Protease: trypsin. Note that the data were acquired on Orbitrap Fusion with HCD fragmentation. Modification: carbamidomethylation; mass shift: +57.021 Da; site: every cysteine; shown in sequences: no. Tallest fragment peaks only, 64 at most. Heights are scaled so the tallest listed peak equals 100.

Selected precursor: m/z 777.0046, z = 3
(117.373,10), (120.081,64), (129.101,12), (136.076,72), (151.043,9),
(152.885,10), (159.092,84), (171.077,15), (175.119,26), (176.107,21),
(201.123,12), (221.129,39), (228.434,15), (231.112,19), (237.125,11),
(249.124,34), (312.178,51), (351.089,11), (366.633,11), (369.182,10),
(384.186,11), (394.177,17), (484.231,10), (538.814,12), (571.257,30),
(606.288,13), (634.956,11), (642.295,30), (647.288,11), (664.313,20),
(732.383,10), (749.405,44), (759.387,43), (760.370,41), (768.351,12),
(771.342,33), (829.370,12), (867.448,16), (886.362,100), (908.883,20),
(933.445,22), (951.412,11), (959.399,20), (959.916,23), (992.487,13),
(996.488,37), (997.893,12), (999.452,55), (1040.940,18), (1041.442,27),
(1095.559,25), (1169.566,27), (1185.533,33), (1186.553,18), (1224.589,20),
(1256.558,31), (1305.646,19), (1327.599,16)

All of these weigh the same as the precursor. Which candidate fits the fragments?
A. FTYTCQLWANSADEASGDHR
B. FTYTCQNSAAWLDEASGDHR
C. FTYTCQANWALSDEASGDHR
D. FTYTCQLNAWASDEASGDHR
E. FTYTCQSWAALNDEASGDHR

Choose B, FTYTCQNSAAWLDEASGDHR. Ion types: b and y; matched: 11 for A, 16 for B, 11 for C, 11 for D and 11 for E.

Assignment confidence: 0.99
Peaks accounted for:
immonium F: 120.08
immonium Y: 136.08
immonium W: 159.09
y1: 175.12
a2: 221.13
b2-H2O: 231.11
b2: 249.12
y2: 312.18
a3: 384.19
b3-H2O: 394.18
y4: 484.23
y5: 571.26
y6: 642.30
y12^2: 664.31
y7: 771.34
y8: 886.36
y16^2: 908.88
y17^2: 959.40
y9: 999.45
y18^2: 1040.94
y18^2 13C: 1041.44
y10: 1185.53
y11: 1256.56
y12: 1327.60